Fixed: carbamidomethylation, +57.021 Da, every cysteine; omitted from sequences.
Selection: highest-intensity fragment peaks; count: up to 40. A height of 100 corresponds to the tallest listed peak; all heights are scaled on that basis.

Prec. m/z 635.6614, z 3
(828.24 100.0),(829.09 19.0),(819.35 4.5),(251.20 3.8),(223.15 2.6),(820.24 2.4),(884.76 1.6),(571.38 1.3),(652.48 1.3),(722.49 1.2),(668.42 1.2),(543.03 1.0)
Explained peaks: {"y15^2+": 828.24, "b2": 251.20, "a2": 223.15}
Ranked matches:
* HIPGVVLSDHQASFQNR - weak
Measured neutral mass: 1903.962 Da

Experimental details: Source organism: Gallus gallus. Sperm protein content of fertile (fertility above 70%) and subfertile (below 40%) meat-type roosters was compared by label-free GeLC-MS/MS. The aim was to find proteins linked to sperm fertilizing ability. Sperm proteins separated by SDS-PAGE, gel slices reduced, alkylated, trypsin digested; nanoLC (C18, 90 min gradient) on LTQ Orbitrap Velos, positive DDA, CID, triplicate injections. The sample: material: spermatozoa. Enzymatic digestion was performed using trypsin. MS/MS acquired on LTQ Orbitrap Velos. Fragment m/z values are accurate only to about 0.5.